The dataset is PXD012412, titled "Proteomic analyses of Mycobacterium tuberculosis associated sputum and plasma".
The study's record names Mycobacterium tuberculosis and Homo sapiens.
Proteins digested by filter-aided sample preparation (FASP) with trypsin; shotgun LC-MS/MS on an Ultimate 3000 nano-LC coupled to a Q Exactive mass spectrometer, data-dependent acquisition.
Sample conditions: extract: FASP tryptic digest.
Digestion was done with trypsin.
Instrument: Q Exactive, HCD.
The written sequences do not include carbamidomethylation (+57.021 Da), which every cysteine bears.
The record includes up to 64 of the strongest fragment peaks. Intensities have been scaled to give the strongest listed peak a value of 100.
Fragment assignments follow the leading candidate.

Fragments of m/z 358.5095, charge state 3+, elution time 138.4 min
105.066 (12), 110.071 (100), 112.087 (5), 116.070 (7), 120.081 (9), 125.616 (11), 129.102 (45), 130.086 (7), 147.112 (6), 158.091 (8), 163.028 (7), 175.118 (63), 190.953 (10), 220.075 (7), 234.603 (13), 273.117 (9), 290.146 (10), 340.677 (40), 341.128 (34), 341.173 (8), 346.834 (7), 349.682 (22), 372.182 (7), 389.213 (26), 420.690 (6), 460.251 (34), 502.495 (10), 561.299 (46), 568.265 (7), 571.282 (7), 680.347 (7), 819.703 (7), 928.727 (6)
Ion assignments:
  110.071 Imm-H
  112.087 Imm-R-NH3
  158.091 y1-NH3
  175.118 y1
  273.117 y2-NH3
  290.146 y2
  340.677 y6-H2O²⁺
  341.173 y6-NH3²⁺
  349.682 y6²⁺
  389.213 y3
  420.690 y7-H2O²⁺
  460.251 y4
  561.299 y5
  680.347 y6-H2O
ID: KSCHTAVDR
Probability: 0.99
Modifications: only the fixed ones | Formula: C42H72N16O15S | Calculated mass: 1072.5084 Da | Precursor error: -1.6 ppm | Matched intensity: 64% | Bonds covered: 6 of 8 | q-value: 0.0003 | Stretches of unproven order: K1-C3